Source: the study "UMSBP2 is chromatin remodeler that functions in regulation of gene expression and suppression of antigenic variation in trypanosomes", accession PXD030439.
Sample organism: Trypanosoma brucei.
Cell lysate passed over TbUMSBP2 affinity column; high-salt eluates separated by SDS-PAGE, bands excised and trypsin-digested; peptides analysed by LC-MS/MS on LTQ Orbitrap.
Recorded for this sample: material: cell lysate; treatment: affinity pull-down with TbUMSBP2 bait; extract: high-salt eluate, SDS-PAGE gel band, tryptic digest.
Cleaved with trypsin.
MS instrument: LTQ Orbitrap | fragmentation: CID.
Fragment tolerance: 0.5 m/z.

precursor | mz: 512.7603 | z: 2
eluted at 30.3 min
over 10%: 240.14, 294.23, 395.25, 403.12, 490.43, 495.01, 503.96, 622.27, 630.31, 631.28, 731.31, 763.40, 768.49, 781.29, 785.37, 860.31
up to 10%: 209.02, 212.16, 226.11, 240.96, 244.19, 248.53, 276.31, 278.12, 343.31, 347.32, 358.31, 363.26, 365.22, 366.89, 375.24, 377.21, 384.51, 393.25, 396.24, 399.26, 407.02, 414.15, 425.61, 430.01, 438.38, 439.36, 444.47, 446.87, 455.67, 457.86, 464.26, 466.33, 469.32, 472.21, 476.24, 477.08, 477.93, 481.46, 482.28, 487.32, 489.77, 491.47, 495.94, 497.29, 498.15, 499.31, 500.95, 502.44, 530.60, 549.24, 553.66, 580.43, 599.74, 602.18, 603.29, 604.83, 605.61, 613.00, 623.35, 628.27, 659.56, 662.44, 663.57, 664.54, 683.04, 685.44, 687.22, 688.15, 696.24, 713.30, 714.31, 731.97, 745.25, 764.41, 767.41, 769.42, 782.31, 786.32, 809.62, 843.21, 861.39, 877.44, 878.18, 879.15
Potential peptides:
* [Gln->pyro-Glu]-QQYNLTFK 95%
Mods: cyclisation to pyroglutamate on the N-terminus | Molecular formula: C48H69N11O14 | Calculated mass: 1023.5025 Da | Mass error: +3.4 ppm | Intensity explained: 56% | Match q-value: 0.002 | Species: Trypanosoma brucei | Observed mass: 1023.506 Da
Peak identities:
precursor-H2O^2+	503.96
y(3)	395.25
b(5)	630.31
y(2)	294.23
y(5)	622.27
b(5) isotope	631.28
y(6)-NH3	768.49
b(6)	731.31
y(6)	785.37
b(3)	403.12
b(7)-H2O	860.31
b(2)	240.14
b(6)-NH3	714.31
y(3)-H2O	377.21
b(6)-H2O	713.30
y(6) isotope	786.32
y(5) isotope	623.35
a(3)	375.24
y(6)-NH3 isotope	769.42
y(3) isotope	396.24